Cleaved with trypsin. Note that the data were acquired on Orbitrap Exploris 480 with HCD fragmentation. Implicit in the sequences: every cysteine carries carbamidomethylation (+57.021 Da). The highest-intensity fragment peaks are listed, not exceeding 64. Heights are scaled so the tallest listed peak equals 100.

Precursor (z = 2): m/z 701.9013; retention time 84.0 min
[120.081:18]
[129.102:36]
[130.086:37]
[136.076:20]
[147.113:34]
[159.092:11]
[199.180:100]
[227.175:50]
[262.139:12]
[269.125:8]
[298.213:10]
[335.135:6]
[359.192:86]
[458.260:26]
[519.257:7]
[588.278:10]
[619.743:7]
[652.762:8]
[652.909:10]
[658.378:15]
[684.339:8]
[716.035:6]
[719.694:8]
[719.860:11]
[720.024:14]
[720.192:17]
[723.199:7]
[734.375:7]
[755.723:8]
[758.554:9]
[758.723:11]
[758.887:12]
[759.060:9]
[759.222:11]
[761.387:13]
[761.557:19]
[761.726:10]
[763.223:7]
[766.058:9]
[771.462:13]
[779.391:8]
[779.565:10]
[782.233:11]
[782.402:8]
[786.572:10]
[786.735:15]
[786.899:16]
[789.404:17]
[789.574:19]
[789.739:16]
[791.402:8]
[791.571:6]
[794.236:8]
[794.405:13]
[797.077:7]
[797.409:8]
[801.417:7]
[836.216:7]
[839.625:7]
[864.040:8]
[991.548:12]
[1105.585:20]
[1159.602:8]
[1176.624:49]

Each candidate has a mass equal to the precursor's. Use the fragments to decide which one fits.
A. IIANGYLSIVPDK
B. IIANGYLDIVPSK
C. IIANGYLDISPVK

Option A.

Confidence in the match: 0.99
What each peak is:
129.102	y1-H2O
130.086	y1-NH3
136.076	immonium Y
147.113	y1
199.180	a2
227.175	b2
262.139	y2
298.213	b3
335.135	internal NGY
359.192	y3
458.260	y4
658.378	y6
771.462	y7
991.548	y9
1105.585	y10
1159.602	y11-NH3
1176.624	y11